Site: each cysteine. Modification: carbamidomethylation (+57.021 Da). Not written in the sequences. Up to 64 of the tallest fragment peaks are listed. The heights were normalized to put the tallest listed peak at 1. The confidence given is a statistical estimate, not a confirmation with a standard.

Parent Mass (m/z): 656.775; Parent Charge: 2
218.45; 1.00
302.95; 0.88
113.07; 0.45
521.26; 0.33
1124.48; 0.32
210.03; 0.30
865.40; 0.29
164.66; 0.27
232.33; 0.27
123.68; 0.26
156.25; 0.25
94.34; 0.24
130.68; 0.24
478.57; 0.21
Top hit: GMDGSTNETASSR
ID confidence: fairly confident
Molecular formula: C48H81N17O24S
Calculated mass: 1311.5361 Da
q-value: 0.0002
Source protein: RRP15-like protein (RRP15, Q9Y3B9)
Organism: Homo sapiens
Measured neutral mass: 1311.535 Da
Order not fixed by the main ion series: G1-M2, D3-S5, T6-E8, T9-R13
Peak identities: {"y(5)": 521.26, "y(8)": 865.40, "y(11)": 1124.48}

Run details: Material from Homo sapiens was analysed. The sample: strain: HEK293; material: cells; extract: FLAG immunoprecipitation. Proteolytic enzyme: trypsin. Mass spectrometer: Q Exactive HF. Fragmentation method: HCD.